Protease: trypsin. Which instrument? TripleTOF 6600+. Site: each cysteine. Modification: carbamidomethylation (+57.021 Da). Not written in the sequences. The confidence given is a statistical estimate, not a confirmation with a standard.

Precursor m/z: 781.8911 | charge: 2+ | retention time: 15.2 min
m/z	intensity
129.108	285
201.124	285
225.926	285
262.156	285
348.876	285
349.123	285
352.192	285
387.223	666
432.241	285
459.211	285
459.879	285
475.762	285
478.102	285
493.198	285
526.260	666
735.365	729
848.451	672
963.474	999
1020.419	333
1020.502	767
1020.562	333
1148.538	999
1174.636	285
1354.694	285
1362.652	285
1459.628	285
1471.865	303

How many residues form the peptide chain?
Length: 15 residues.

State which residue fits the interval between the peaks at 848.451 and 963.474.
The gap is 115.023, which matches aspartate (D), residue mass 115.027.

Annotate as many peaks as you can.
262.16 -> y2; 735.37 -> y7; 848.45 -> y8; 963.47 -> y9; 1020.50 -> y10; 1148.54 -> y11; 1362.65 -> y13; 201.12 -> b2; 526.26 -> b5-NH3

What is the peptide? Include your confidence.
1. ISDVQGDISSAEVSR (confidence 90%)

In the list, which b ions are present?
b2.